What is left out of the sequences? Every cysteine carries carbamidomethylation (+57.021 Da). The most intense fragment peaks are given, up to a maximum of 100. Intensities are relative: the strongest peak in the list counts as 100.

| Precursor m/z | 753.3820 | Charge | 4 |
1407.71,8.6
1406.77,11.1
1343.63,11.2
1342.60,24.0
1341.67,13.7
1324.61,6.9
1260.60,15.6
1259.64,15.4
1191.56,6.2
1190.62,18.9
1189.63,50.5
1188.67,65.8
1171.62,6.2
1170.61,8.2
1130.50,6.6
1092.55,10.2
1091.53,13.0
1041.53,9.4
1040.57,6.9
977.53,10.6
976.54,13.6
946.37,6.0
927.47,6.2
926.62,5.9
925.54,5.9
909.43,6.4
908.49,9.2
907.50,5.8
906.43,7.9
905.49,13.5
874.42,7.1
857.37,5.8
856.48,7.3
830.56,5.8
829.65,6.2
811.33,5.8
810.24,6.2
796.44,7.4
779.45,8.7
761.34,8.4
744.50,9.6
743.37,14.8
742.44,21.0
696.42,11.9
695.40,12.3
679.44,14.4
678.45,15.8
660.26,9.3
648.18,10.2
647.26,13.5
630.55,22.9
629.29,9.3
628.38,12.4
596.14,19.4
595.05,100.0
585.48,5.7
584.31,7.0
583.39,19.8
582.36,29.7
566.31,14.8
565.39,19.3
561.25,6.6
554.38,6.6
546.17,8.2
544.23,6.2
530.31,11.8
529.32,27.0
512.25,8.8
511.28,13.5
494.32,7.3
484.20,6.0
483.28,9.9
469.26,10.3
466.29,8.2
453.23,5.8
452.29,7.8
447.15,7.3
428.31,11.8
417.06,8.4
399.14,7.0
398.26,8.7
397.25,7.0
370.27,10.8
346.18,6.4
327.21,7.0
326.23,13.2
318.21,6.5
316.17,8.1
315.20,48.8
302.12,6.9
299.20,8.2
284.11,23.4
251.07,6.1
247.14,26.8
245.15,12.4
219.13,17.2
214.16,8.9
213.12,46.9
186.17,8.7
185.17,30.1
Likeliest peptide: LVIANALTEDEGDYVFAPDAYNVTLPAK selected as M+1
Reliability: 0.70
Next best: LVIAN[Deamidated]ALTEDEGDYVFAPDAYNVTLPAK (0.15)
The 1 Da shift has two readings: isotope or deamidation.
Source protein: Myosin-binding protein C, slow-type (MYBPC1, Q00872)
Species: Homo sapiens
Neutral mass: 3009.499 Da (M+1 peak)
Annotated peaks, assuming the first: y11^2 595.05, y11 1188.67, y11+i 1189.63, y3 315.20, b2 213.12, a2 185.17, b6 582.36, y5 529.32, y25^2 1342.60, y12^2 630.55, y7 742.44, b7-17 678.45, y12 1259.64, b13 1341.67, y9 976.54, y8 905.49, b5 511.28, b3 326.23, y10 1091.53, y6 628.38, b7 695.40, y5+i 530.31, y4 428.31, y13 1406.77, y9+i 977.53, y10+i 1092.55, a5 483.28, b9-17 908.49, b8-17 779.45, y13+i 1407.71, y11-18 1170.61, y8+i 906.43, b8 796.44, b5-17 494.32, b4 397.25, b13-17 1324.61, b10 1040.57, a6 554.38, b9-17+i 909.43, b9 925.54

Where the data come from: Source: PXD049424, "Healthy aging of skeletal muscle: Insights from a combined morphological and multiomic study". Species: Homo sapiens. The proteins had been digested by trypsin. Note that the data were acquired on Orbitrap Fusion Lumos with HCD fragmentation. Fragment tolerance: 0.5 m/z.